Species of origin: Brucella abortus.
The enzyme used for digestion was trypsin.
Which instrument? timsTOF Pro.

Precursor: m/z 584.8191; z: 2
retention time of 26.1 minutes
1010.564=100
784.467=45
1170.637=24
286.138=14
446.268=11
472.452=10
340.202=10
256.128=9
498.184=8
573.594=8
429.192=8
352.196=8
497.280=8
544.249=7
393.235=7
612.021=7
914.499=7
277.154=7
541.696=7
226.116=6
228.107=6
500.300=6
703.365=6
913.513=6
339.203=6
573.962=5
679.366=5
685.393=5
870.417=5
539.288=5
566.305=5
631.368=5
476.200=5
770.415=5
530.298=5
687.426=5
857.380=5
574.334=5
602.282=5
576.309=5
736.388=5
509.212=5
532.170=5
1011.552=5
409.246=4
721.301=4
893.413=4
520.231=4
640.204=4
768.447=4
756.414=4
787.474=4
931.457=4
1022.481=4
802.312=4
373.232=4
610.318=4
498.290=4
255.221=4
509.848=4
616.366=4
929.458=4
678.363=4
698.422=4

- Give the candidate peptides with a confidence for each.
  #1 SAPEPLQSAIR, 99%

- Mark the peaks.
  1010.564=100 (y9)
784.467=45 (y7)
1170.637=24 (n/a)
286.138=14 (n/a)
446.268=11 (y4)
472.452=10 (n/a)
340.202=10 (n/a)
256.128=9 (b3)
498.184=8 (n/a)
573.594=8 (n/a)
429.192=8 (n/a)
352.196=8 (n/a)
497.280=8 (y9-NH3^2+)
544.249=7 (n/a)
393.235=7 (n/a)
612.021=7 (n/a)
914.499=7 (n/a)
277.154=7 (n/a)
541.696=7 (n/a)
226.116=6 (n/a)
228.107=6 (n/a)
500.300=6 (n/a)
703.365=6 (n/a)
913.513=6 (y8)
339.203=6 (internal PLQ)
573.962=5 (n/a)
679.366=5 (n/a)
685.393=5 (n/a)
870.417=5 (n/a)
539.288=5 (n/a)
566.305=5 (n/a)
631.368=5 (n/a)
476.200=5 (n/a)
770.415=5 (n/a)
530.298=5 (n/a)
687.426=5 (y6)
857.380=5 (n/a)
574.334=5 (y5)
602.282=5 (n/a)
576.309=5 (parent-NH3^2+)
736.388=5 (n/a)
509.212=5 (n/a)
532.170=5 (n/a)
1011.552=5 (n/a)
409.246=4 (n/a)
721.301=4 (n/a)
893.413=4 (n/a)
520.231=4 (n/a)
640.204=4 (n/a)
768.447=4 (n/a)
756.414=4 (n/a)
787.474=4 (n/a)
931.457=4 (n/a)
1022.481=4 (n/a)
802.312=4 (n/a)
373.232=4 (n/a)
610.318=4 (n/a)
498.290=4 (n/a)
255.221=4 (n/a)
509.848=4 (n/a)
616.366=4 (n/a)
929.458=4 (n/a)
678.363=4 (n/a)
698.422=4 (n/a)

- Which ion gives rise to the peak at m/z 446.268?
  m/z 446.268 = y4; the last 4 residues (SAIR), charge 1+.

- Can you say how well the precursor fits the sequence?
  Expected m/z 584.8197; deviation -1.0 ppm.

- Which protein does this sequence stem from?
  Transcriptional regulator, Cro/CI family (BruAb1_1831, Q57B38), residues 219 to 229.